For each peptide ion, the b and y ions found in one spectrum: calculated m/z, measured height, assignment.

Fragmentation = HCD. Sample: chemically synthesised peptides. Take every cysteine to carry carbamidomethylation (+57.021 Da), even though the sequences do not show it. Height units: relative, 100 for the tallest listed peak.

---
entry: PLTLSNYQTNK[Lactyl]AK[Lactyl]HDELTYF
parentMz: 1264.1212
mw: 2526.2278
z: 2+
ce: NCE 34
peakList:
  - [211.144, 83.0, "b2"]
  - [312.192, 100.0, "b3"]
  - [425.276, 12.4, "b4"]
  - [924.410, 23.0, "y7"]

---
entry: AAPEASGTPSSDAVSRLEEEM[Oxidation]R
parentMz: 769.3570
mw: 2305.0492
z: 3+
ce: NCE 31
peakList:
  - [143.081, 13.2, "b2"]
  - [175.119, 19.6, "y1"]
  - [240.134, 5.6, "b3"]
  - [322.154, 12.9, "y2"]
  - [369.177, 12.1, "b4"]
  - [440.214, 4.5, "b5"]
  - [451.197, 8.2, "y3"]
  - [527.246, 7.7, "b6"]
  - [533.253, 0.8, "y8^2"]
  - [580.240, 1.7, "y4"]
  - [582.788, 1.7, "y9^2"]
  - [584.267, 1.8, "b7"]
  - [618.306, 24.9, "y10^2"]
  - [675.820, 5.6, "y11^2"]
  - [685.315, 3.8, "b8"]
  - [709.282, 0.7, "y5"]
  - [719.336, 4.2, "y12^2"]
  - [762.852, 2.6, "y13^2"]
  - [811.378, 100.0, "y14^2"]
  - [861.902, 27.2, "y15^2"]
  - [863.916, 1.4, "b18^2"]
  - [869.400, 1.1, "b10"]
  - [890.413, 52.6, "y16^2"]
  - [928.437, 5.4, "b19^2"]
  - [933.929, 53.6, "y17^2"]
  - [969.447, 80.0, "y18^2"]
  - [992.958, 6.8, "b20^2"]
  - [1033.968, 25.6, "y19^2"]
  - [1065.499, 0.3, "y8"]
  - [1082.495, 15.4, "y20^2"]
  - [1164.568, 1.6, "y9"]

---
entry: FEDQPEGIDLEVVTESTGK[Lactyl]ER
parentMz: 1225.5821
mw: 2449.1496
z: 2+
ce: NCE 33
peakList:
  - [175.119, 26.3, "y1"]
  - [277.118, 54.7, "b2"]
  - [304.162, 7.7, "y2"]
  - [392.145, 30.9, "b3"]
  - [504.278, 6.6, "y3"]
  - [520.204, 12.6, "b4"]
  - [561.299, 13.0, "y4"]
  - [662.347, 16.6, "y5"]
  - [749.379, 58.1, "y6"]
  - [803.321, 4.3, "b7"]
  - [878.421, 26.6, "y7"]
  - [916.405, 7.3, "b8"]
  - [965.984, 6.7, "y17^2"]
  - [979.469, 100.0, "y8"]
  - [1078.537, 91.8, "y9"]
  - [1177.606, 68.5, "y10"]
  - [1306.649, 66.4, "y11"]
  - [1419.733, 50.0, "y12"]
  - [1534.760, 91.3, "y13"]
  - [1647.844, 12.8, "y14"]
  - [1704.865, 38.3, "y15"]
  - [1833.908, 6.8, "y16"]
  - [1930.960, 47.4, "y17"]

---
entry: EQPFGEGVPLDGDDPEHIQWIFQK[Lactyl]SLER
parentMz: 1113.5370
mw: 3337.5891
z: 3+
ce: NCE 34
peakList:
  - [175.119, 41.8, "y1"]
  - [258.108, 42.5, "b2"]
  - [304.162, 9.9, "y2"]
  - [355.161, 4.3, "b3"]
  - [417.246, 9.3, "y3"]
  - [504.278, 25.0, "y4"]
  - [559.251, 5.5, "b5"]
  - [704.394, 22.5, "y5"]
  - [745.315, 6.1, "b7"]
  - [828.946, 11.4, "y12^2"]
  - [832.452, 23.9, "y6"]
  - [844.384, 10.2, "b8"]
  - [941.994, 39.9, "y14^2"]
  - [979.521, 69.9, "y7"]
  - [999.508, 18.3, "y15^2"]
  - [1085.532, 28.6, "y17^2"]
  - [1092.605, 39.6, "y8"]
  - [1143.045, 16.4, "y18^2"]
  - [1248.114, 100.0, "y20^2"]
  - [1278.684, 59.9, "y9"]
  - [1297.648, 6.1, "y21^2"]
  - [1326.159, 8.2, "y22^2"]
  - [1406.743, 89.3, "y10"]
  - [1419.191, 9.9, "y24^2"]
  - [1519.827, 32.3, "y11"]
  - [1656.886, 13.6, "y12"]
  - [1882.981, 26.3, "y14"]

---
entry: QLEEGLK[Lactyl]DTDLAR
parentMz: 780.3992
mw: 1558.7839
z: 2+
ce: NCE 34
peakList:
  - [175.119, 100.0, "y1"]
  - [242.150, 64.5, "b2"]
  - [359.240, 41.3, "y3"]
  - [371.193, 22.1, "b3"]
  - [500.235, 28.2, "b4"]
  - [557.257, 22.4, "b5"]
  - [670.341, 37.7, "b6"]
  - [985.484, 97.9, "b8"]

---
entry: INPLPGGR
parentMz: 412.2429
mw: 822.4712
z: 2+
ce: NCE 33
peakList:
  - [175.119, 5.9, "y1"]
  - [193.611, 9.9, "y4^2"]
  - [228.134, 19.1, "b2"]
  - [232.140, 1.0, "y2"]
  - [250.153, 0.6, "y5^2"]
  - [289.162, 3.0, "y3"]
  - [298.679, 2.8, "y6^2"]
  - [325.187, 4.4, "b3"]
  - [355.701, 0.3, "y7^2"]
  - [386.215, 100.0, "y4"]
  - [499.299, 9.0, "y5"]
  - [596.352, 87.7, "y6"]
  - [710.394, 5.3, "y7"]

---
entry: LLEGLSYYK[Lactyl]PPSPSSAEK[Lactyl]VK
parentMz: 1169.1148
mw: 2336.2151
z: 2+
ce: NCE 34
peakList:
  - [147.113, 8.1, "y1"]
  - [227.175, 9.5, "b2"]
  - [446.297, 6.7, "y3"]
  - [733.409, 5.3, "y6"]
  - [917.494, 18.6, "y8"]
  - [1004.526, 5.5, "y9"]
  - [1101.579, 12.4, "y10"]
  - [1198.631, 100.0, "y11"]
  - [1398.747, 6.5, "y12"]

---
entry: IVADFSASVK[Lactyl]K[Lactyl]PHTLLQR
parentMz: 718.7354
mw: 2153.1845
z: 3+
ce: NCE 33
peakList:
  - [175.119, 8.7, "y1"]
  - [213.160, 33.8, "b2"]
  - [284.197, 4.1, "b3"]
  - [303.178, 3.3, "y2"]
  - [384.230, 2.5, "y6^2"]
  - [399.224, 5.6, "b4"]
  - [416.262, 5.9, "y3"]
  - [432.756, 2.5, "y7^2"]
  - [529.346, 5.2, "y4"]
  - [532.814, 4.4, "y8^2"]
  - [630.393, 7.5, "y5"]
  - [632.872, 10.7, "y9^2"]
  - [682.406, 8.4, "y10^2"]
  - [725.922, 12.3, "y11^2"]
  - [761.441, 9.0, "y12^2"]
  - [767.452, 5.4, "y6"]
  - [804.957, 12.1, "y13^2"]
  - [864.505, 100.0, "y7"]
  - [869.972, 1.7, "b15^2"]
  - [878.491, 6.3, "y14^2"]
  - [936.005, 3.6, "y15^2"]
  - [971.523, 11.7, "y16^2"]
  - [1021.057, 1.2, "y17^2"]
  - [1064.621, 26.4, "y8"]
  - [1264.737, 24.3, "y9"]
  - [1363.806, 7.0, "y10"]
  - [1450.838, 10.6, "y11"]
  - [1521.875, 3.0, "y12"]
  - [1608.907, 1.5, "y13"]